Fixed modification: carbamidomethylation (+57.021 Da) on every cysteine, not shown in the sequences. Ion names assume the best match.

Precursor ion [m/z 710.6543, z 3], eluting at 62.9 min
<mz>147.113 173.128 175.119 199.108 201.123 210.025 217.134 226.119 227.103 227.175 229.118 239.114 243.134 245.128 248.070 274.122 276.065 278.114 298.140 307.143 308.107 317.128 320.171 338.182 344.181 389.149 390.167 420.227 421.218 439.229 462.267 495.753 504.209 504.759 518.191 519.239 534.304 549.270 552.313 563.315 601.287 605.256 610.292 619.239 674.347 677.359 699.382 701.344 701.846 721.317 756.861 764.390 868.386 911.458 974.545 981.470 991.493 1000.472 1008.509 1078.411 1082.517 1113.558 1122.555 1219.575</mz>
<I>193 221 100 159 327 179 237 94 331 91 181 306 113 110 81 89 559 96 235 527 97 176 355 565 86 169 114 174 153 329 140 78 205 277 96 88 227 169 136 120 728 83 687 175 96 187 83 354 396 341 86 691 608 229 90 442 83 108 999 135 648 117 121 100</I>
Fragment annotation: 175.119 -> y1 | 462.267 -> y4 | 563.315 -> y5 | 677.359 -> y6 | 764.390 -> y7 | 911.458 -> y8 | 1008.509 -> y9 | 504.759 -> y9++ | 1122.555 -> y10 | 276.065 -> b2 | 389.149 -> b3 | 518.191 -> b4 | 619.239 -> b5 | 991.493 -> y9-NH3 | 495.753 -> y9-H2O++ | 248.070 -> a2 | 344.181 -> internal-LET | 390.167 -> internal-PEY | 504.209 -> internal-CLET
Ranked matches:
1) DCLETPEYNPFSNTTSVR	very strong, 99%
PTMs: only the fixed ones; Precursor neutral mass: 2128.941 Da; Order not fixed by the main ion series: D1-C2, P6-Y8, T15-V17
Probably co-isolated: SLHTLFGDELCK (2+, m/z 710.35): 147.113 -> y1 | 201.123 -> b2 | 307.143 -> y2 | 338.182 -> b3 | 420.227 -> y3 | 439.229 -> b4 | 549.270 -> y4 | 552.313 -> b5 | 699.382 -> b6 | 721.317 -> y6 | 868.386 -> y7 | 981.470 -> y8 | 1000.472 -> b9 | 1082.517 -> y9 | 1113.558 -> b10 | 1219.575 -> y10

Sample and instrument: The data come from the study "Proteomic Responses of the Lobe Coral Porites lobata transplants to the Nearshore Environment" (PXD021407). Taxon: Porites lobata. Coral host S9 fraction in 6 M urea, centrifuged to remove zooxanthellae; reduced, alkylated, trypsin-digested; nanoLC C18 (5-35% acetonitrile, 90 min) on Q Exactive, top-20 DDA, triplicate injections, QC every 5th injection. The sample: material: coral fragment; extract: host S9 post-mitochondrial protein fraction, tryptic digest. The proteins had been digested by trypsin. The instrument in this experiment was Q Exactive; ions were fragmented by HCD.